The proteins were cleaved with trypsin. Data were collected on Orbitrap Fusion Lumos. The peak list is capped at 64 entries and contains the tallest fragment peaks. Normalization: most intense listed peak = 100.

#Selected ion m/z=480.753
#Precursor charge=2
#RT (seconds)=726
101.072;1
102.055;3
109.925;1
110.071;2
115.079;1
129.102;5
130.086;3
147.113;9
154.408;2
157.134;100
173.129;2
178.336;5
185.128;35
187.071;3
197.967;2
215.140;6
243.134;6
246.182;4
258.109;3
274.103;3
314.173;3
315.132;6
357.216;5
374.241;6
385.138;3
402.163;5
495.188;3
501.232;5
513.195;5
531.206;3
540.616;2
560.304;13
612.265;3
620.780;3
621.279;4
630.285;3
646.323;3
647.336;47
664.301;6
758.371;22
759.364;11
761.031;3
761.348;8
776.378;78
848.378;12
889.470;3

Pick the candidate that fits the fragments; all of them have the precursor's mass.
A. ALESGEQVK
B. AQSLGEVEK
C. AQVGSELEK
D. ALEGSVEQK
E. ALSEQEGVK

A: ALESGEQVK. Ion types: b and y; matched: 9 for A, 2 for B, 2 for C, 6 for D and 6 for E.

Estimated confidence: very strong
Interpreted peaks:
101.072	immonium Q
102.055	immonium E
129.102	y1-H2O
130.086	y1-NH3
147.113	y1
157.134	a2
185.128	b2
187.071	internal-GE
215.140	internal-LE-CO
243.134	internal-LE
246.182	y2
258.109	internal-EQ
274.103	internal-ESG
314.173	b3
315.132	internal-GEQ
357.216	y3-NH3
374.241	y3
402.163	internal-SGEQ
560.304	y5
647.336	y6
758.371	y7-H2O
759.364	y7-NH3
776.378	y7
889.470	y8